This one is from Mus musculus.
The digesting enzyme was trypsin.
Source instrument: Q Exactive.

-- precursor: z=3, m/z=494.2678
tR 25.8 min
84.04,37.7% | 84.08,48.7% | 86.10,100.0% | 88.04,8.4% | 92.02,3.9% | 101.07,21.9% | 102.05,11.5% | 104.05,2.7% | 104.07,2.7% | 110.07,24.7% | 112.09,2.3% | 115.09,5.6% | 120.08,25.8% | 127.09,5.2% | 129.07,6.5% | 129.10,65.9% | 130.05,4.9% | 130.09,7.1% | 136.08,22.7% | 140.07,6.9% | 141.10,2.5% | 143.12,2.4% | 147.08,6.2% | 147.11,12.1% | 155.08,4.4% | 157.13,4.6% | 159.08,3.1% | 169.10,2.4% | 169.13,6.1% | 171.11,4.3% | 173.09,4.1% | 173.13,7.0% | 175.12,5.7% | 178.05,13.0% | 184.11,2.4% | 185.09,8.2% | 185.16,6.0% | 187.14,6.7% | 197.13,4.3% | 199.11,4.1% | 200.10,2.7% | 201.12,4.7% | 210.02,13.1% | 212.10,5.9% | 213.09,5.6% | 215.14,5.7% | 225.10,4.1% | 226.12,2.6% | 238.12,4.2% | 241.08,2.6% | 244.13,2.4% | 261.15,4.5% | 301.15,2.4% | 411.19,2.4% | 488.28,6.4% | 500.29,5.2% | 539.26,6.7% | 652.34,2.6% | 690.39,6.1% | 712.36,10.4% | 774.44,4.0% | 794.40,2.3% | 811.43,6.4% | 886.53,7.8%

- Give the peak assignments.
  imm. Q-NH3 84.04; imm. K-NH3 84.08; imm. L/I 86.10; a1 101.07; imm. H 110.07; y1-H2O 129.10; y1-NH3 130.09; y1 147.11; b2-H2O 212.10; b2-NH3 213.09; y2-NH3 244.13; y2 261.15; b3 301.15; b4-H2O 411.19; y4 488.28; b6-H2O 652.34; y6 712.36; y7-NH3 794.40; y7 811.43

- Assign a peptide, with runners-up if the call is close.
  #1 QTAQQIVSHVQNK - 0.99

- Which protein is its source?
  Constitutive coactivator of PPAR-gamma-like protein 1 (FAM120A, Q6A0A9), residues 117 to 129.